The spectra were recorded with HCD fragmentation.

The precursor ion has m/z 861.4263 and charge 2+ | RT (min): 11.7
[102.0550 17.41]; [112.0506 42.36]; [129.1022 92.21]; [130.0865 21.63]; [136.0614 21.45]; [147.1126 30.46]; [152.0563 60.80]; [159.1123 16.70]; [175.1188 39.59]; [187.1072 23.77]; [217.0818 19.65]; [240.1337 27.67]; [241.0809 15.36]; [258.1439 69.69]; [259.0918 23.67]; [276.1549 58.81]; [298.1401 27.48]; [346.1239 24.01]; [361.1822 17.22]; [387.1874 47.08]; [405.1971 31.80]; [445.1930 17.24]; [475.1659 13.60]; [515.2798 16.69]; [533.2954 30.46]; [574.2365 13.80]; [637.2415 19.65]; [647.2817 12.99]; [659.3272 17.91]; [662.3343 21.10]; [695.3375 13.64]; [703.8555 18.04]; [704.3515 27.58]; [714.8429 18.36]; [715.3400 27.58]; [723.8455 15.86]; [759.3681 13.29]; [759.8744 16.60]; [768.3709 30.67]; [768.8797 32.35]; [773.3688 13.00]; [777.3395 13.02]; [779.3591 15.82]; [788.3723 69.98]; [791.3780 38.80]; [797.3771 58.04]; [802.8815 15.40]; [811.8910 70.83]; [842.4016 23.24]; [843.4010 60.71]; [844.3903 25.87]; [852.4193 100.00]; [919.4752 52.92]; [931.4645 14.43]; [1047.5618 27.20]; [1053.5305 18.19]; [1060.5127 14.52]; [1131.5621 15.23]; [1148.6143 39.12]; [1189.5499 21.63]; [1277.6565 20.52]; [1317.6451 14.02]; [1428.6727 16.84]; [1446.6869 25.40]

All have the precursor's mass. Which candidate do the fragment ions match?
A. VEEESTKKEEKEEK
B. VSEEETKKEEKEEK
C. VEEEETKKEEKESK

Answer: B, VSEEETKKEEKEEK. b and y ions matched: 19 for A, 24 for B and 3 for C.

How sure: 99%
Peaks accounted for:
- p-H2O++, 852.4193
- y1-H2O, 129.1022
- y13++, 811.8910
- b13++, 788.3723
- y2-H2O, 258.1439
- y2, 276.1549
- y7, 919.4752
- y3-H2O, 387.1874
- y9, 1148.6143
- y6, 791.3780
- y12++ isotope, 768.8797
- y3, 405.1971
- y12++, 768.3709
- y1, 147.1126
- y4, 533.2954
- y11++ isotope, 704.3515
- b12-NH3++, 715.3400
- b3-H2O, 298.1401
- y8, 1047.5618
- b12, 1446.6869
- internal SEE, 346.1239
- b2, 187.1072
- internal EE, 259.0918
- y1-NH3, 130.0865
- b10, 1189.5499
- y5, 662.3343
- y10, 1277.6565
- internal SE, 217.0818
- b12-H2O++, 714.8429
- y11++, 703.8555
- b11++, 659.3272
- immonium E, 102.0550
- b4, 445.1930
- b12-H2O, 1428.6727
- a2, 159.1123
- y4-H2O, 515.2798
- y12-H2O++ isotope, 759.8744
- b12++, 723.8455
- b13-H2O++, 779.3591
- y13-H2O++, 802.8815
- internal EE-H2O, 241.0809
- b9, 1060.5127
- b8, 931.4645
- b11, 1317.6451
- b5, 574.2365
- y11-NH3++, 695.3375
- internal SEEE, 475.1659
- y12-H2O++, 759.3681
- y6-H2O, 773.3688